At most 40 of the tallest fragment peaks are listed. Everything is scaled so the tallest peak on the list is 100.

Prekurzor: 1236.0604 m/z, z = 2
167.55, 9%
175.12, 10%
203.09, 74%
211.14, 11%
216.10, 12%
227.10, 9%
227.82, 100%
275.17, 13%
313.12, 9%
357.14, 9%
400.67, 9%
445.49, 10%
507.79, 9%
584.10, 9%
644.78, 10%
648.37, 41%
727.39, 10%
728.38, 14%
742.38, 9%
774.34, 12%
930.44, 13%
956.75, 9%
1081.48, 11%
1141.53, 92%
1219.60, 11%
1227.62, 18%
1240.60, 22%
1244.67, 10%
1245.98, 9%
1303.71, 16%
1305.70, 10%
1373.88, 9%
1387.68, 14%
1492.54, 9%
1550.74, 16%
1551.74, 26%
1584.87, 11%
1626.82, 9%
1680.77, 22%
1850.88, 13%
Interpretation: DSQYGAGLEYFVPNSDFYVSGR [90%]
PTMs: none; Molecular formula: C112H155N27O37; Theoretical neutral mass: 2470.1077 Da; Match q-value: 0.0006; Precursor neutral mass: 2470.106 Da
Peaks accounted for:
167.55, 9% [none]
175.12, 10% [y1]
203.09, 74% [none]
211.14, 11% [none]
216.10, 12% [none]
227.10, 9% [none]
227.82, 100% [none]
275.17, 13% [none]
313.12, 9% [b3-H2O]
357.14, 9% [none]
400.67, 9% [none]
445.49, 10% [none]
507.79, 9% [none]
584.10, 9% [none]
644.78, 10% [none]
648.37, 41% [none]
727.39, 10% [none]
728.38, 14% [y6]
742.38, 9% [none]
774.34, 12% [b8-H2O]
930.44, 13% [y8]
956.75, 9% [none]
1081.48, 11% [none]
1141.53, 92% [y10]
1219.60, 11% [none]
1227.62, 18% [none]
1240.60, 22% [y11]
1244.67, 10% [none]
1245.98, 9% [none]
1303.71, 16% [none]
1305.70, 10% [none]
1373.88, 9% [none]
1387.68, 14% [y12]
1492.54, 9% [none]
1550.74, 16% [y13]
1551.74, 26% [y13 13C]
1584.87, 11% [none]
1626.82, 9% [none]
1680.77, 22% [none]
1850.88, 13% [none]

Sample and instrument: Proteins were subjected to digestion with trypsin. Measured on Orbitrap Exploris 240.